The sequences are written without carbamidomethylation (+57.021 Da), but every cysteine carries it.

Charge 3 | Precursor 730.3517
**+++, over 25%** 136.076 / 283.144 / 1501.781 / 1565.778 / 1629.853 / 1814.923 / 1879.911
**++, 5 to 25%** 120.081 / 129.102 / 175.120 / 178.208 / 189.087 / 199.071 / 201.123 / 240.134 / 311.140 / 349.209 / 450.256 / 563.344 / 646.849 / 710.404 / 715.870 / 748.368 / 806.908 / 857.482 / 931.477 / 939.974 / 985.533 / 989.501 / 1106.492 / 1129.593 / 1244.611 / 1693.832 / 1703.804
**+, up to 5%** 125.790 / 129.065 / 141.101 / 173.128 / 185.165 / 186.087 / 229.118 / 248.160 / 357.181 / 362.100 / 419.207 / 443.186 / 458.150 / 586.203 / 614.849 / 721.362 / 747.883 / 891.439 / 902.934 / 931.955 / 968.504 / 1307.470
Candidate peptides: {"FYGQQASDTM(+15.99)LRPEQVFR": "high, 90%"}
Theoretical neutral mass: 2188.0371 Da | Mass error: -1.8 ppm | Explained intensity: 49% | Bond coverage: 6 of 17 | Protein: Ubiquitin carboxyl-terminal hydrolase (LOC113503645, A0A7E5WL51) | Protein positions: 360-377 | Neutral mass: 2188.033 Da | Order not fixed by the main ion series: F1-Y2, G3-Q4, S7-D8, T9-F17
Peaks accounted for:
- F immonium, 120.081
- Y immonium, 136.076
- y1, 175.120
- a2, 283.144
- b2, 311.140
- internal EQV, 357.181
- y10-CH4SO++, 614.849
- y10++, 646.849
- y12++, 747.883
- y15-NH3++, 902.934
- y16++, 939.974
- y13-CH4SO, 1501.781
- y13, 1565.778
- y14, 1693.832
- y16-CH4SO, 1814.923

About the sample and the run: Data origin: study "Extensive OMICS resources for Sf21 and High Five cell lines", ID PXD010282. The study's record names Spodoptera frugiperda and Trichoplusia ni. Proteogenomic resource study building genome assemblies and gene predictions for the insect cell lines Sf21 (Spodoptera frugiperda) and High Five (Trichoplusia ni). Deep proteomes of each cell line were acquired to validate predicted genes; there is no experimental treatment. Sample details: strain: High Five; material: cells; extract: tryptic peptides, high pH reversed-phase prefractionated; method: MaxQuant Andromeda peak list, HCD FTMS. The protein sample was treated with trypsin for digestion. Processing: isotope clusters collapsed and converted to charge 1; other peaks left as measured.